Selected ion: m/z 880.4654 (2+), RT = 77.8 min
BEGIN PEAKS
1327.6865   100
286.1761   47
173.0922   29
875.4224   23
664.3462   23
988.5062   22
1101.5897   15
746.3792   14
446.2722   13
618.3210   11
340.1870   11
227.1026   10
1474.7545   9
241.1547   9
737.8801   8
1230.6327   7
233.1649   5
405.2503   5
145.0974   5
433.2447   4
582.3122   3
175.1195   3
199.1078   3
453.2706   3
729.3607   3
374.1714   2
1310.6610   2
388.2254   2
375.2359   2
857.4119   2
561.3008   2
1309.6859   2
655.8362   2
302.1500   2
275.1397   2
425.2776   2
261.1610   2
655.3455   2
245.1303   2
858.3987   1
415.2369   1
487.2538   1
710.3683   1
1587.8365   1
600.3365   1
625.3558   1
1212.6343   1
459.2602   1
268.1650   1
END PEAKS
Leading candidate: TALFPELLEQGN[Deamidated]ASLR 0.99
Formula: C78H126N20O26
Calculated monoisotopic mass: 1758.9152 Da
Precursor mass error: +0.6 ppm
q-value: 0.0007
Protein match: CD276 antigen (Cd276, A0A9J7FXR4)
Marked peaks: {"175.1195": "y1", "375.2359": "y3", "446.2722": "y4", "561.3008": "y5", "618.3210": "y6", "746.3792": "y7", "875.4224": "y8", "988.5062": "y9", "1101.5897": "y10", "1230.6327": "y11", "1327.6865": "y12", "664.3462": "y12^2", "1474.7545": "y13", "737.8801": "y13^2", "1587.8365": "y14", "173.0922": "b2", "286.1761": "b3", "433.2447": "b4", "857.4119": "y8-H2O", "858.3987": "y8-NH3", "1309.6859": "y12-H2O", "1310.6610": "y12-NH3", "655.3455": "y12-H2O^2", "655.8362": "y12-NH3^2", "268.1650": "b3-H2O", "415.2369": "b4-H2O", "145.0974": "a2", "405.2503": "a4", "199.1078": "int(PE-CO)", "227.1026": "int(PE)", "233.1649": "int(LF-CO)", "245.1303": "int(FP)", "261.1610": "int(LF)", "340.1870": "int(PEL)", "374.1714": "int(FPE)", "453.2706": "int(PELL)", "487.2538": "int(LFPE)", "582.3122": "int(PELLE)", "710.3683": "int(PELLEQ)"}

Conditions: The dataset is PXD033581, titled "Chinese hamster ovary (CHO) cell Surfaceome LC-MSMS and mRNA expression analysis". Sample organism: Cricetulus griseus. Recorded for this sample: strain: CHO cells; material: cells; extract: cell surface capture N-glycopeptides (biotin hydrazide, streptavidin, PNGaseF release). Enzyme used for proteolysis: trypsin. The instrument used was Q Exactive HF-X.